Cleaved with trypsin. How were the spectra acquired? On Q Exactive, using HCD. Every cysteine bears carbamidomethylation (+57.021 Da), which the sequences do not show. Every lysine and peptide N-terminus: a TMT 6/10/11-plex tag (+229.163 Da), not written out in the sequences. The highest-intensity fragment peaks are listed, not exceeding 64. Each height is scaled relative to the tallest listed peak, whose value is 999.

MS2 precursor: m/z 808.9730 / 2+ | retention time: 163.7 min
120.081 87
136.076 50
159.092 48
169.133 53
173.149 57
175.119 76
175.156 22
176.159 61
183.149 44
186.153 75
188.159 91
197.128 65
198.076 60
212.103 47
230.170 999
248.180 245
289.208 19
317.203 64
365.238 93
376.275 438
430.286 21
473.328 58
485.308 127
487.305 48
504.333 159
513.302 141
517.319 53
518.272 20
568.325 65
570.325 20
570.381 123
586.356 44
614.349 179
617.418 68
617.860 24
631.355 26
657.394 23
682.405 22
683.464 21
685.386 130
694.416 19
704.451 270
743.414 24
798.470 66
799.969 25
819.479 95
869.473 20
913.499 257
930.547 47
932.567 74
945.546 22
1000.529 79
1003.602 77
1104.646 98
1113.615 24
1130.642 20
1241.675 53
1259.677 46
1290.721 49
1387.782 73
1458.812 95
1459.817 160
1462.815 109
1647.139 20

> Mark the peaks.
159.092	imm(W)
230.170	whole tag
376.275	y1+
485.308	a2+
487.305	y2-NH3+
504.333	y2+
513.302	b2+
586.356	a3+
614.349	b3+
617.418	y3+
657.394	a4+
685.386	b4+
704.451	y4+
798.470	b5+
799.969	parent-H2O++
819.479	y5+
913.499	b6+
932.567	y6+
1000.529	b7+
1003.602	y7+
1104.646	y8+
1113.615	b8+
1241.675	b9+
1290.721	y9+

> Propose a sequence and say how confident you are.
PWTALDSLQK - 0.99

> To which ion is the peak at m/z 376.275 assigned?
mz=376.275; ion=y1+; description=the last residue (K), charge 1+

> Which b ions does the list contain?
b2, b3, b4, b5, b6, b7, b8 and b9.

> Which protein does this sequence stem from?
Cytoplasmic dynein 1 light intermediate chain 1 (DYNC1LI1, Q9Y6G9), residues 155 to 164.